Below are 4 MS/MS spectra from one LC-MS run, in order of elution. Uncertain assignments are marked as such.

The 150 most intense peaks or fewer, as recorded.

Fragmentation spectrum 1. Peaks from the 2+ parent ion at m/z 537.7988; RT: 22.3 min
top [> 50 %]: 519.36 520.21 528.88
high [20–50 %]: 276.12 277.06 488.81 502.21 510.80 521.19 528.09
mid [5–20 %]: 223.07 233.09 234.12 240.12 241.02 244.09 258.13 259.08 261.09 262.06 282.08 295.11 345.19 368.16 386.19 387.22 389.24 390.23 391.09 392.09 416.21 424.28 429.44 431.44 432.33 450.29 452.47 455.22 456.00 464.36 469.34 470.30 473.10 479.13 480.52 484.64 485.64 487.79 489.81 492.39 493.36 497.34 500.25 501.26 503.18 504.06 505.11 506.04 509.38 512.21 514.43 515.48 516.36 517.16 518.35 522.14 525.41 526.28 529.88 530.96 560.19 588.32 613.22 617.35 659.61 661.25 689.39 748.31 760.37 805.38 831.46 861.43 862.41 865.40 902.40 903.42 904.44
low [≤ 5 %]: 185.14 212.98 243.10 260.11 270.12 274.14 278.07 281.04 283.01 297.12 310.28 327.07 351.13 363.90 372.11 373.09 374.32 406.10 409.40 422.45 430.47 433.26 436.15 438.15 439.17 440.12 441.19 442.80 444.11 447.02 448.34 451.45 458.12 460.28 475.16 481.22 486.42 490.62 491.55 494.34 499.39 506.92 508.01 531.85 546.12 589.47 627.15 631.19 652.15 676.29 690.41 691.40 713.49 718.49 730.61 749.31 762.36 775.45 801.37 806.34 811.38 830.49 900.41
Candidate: AVVSTGSGAAVR
Match confidence: probable
Calculated monoisotopic mass: 1073.5829 Da
Ion assignments: 270.12 -> b3+, 274.14 -> y2+, 345.19 -> y3+, 416.21 -> y4+, 515.48 -> b6+, 516.36 -> b6+ M+1, 528.88 -> prec-H2O++, 560.19 -> y6+, 617.35 -> y7+, 801.37 -> b10+, 805.38 -> y9+, 806.34 -> y9+ M+1, 900.41 -> b11+, 904.44 -> y10+

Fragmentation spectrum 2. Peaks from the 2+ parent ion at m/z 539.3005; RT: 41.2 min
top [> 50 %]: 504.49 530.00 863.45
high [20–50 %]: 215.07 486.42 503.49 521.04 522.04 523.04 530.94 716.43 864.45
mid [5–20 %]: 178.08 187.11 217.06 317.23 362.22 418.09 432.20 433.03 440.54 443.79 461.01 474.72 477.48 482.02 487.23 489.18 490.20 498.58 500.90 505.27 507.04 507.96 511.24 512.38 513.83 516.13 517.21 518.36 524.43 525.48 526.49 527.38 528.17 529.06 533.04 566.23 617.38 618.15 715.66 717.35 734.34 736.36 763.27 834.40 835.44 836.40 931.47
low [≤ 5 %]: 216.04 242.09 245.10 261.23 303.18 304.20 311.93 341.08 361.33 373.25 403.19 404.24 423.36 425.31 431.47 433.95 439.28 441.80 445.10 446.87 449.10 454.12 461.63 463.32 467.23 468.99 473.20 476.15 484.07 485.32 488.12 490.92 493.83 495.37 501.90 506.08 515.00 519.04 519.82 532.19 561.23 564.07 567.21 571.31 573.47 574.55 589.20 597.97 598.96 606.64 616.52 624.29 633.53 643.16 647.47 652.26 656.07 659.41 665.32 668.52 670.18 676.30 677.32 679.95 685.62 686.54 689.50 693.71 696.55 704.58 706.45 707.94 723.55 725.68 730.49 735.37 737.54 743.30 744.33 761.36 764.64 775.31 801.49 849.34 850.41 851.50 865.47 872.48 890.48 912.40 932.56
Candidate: TLFVQADGVK
Match confidence: likely
Ion assignments: 187.11 -> a2+, 215.07 -> b2+, 303.18 -> y3+, 362.22 -> b3+, 432.20 -> y8++, 489.18 -> y5+, 530.00 -> prec-H2O++, 617.38 -> y6+, 716.43 -> y7+, 717.35 -> y7+ M+1, 775.31 -> b7+, 863.45 -> y8+, 864.45 -> y8+ M+1, 931.47 -> b9+, 932.56 -> b9+ M+1

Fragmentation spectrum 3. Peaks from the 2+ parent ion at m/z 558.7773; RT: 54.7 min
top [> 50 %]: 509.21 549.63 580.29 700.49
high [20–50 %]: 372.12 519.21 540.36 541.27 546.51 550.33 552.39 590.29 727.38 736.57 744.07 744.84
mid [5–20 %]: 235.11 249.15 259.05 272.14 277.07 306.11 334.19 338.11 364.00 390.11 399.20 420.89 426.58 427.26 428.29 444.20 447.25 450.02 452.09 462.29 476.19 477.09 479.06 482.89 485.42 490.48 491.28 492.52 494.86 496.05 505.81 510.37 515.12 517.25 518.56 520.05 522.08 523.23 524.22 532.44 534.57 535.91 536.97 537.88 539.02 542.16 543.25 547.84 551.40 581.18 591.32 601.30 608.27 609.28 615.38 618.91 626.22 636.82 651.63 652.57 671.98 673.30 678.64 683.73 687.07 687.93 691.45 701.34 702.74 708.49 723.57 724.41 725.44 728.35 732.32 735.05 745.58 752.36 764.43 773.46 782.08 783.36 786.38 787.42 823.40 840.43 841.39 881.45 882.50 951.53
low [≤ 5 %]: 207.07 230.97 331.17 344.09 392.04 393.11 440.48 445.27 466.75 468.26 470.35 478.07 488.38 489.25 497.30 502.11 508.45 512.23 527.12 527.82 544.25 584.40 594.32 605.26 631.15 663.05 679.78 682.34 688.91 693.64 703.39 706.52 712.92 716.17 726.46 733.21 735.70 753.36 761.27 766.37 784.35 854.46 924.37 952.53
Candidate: EFLFAGNYR
Match confidence: probable
Calculated monoisotopic mass: 1115.5400 Da
Ion assignments: 249.15 -> a2+, 277.07 -> b2+, 338.11 -> y2+, 372.12 -> b3-H2O+, 390.11 -> b3+, 420.89 -> y7++, 452.09 -> y3+, 509.21 -> y4+, 510.37 -> y4+ M+1, 519.21 -> b4-H2O+, 520.05 -> b4-H2O+ M+1, 549.63 -> prec-H2O++, 580.29 -> y5+, 581.18 -> y5+ M+1, 590.29 -> b5-H2O+, 591.32 -> b5-H2O+ M+1, 608.27 -> b5+, 727.38 -> y6+, 728.35 -> y6+ M+1, 823.40 -> y7-NH3+, 840.43 -> y7+, 841.39 -> y7+ M+1, 924.37 -> b8-H2O+

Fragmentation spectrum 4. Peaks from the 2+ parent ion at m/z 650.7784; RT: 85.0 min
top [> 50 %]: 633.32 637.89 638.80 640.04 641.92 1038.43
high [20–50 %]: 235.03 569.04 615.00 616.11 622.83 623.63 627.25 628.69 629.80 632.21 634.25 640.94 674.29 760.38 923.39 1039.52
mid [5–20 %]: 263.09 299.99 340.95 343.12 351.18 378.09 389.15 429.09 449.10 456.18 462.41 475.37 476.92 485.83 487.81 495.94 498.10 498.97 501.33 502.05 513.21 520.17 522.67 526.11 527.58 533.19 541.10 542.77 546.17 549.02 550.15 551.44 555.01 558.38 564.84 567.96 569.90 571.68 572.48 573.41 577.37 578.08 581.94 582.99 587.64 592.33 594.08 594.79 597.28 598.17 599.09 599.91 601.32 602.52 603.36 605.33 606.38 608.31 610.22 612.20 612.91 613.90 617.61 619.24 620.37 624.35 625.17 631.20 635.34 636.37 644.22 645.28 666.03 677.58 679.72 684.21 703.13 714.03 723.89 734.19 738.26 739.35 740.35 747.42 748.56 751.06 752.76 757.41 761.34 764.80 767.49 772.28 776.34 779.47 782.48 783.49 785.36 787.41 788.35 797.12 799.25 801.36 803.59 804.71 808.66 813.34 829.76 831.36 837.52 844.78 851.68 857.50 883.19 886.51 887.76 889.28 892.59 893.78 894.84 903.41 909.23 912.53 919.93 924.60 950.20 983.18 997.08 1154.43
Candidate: DFDYDFFGFK
Match confidence: likely
Ion assignments: 235.03 -> a2+, 263.09 -> b2+, 351.18 -> y3+, 378.09 -> b3+, 498.10 -> y4+, 513.21 -> a4+, 541.10 -> b4+, 641.92 -> prec-H2O++, 760.38 -> y6+, 761.34 -> y6+ M+1, 923.39 -> y7+, 950.20 -> b7+, 1038.43 -> y8+, 1039.52 -> y8+ M+1, 1154.43 -> b9+

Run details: Enzymatic digestion was performed using trypsin. Acquired with CID fragmentation. Low-resolution MS/MS; allow 0.5 m/z on fragment masses.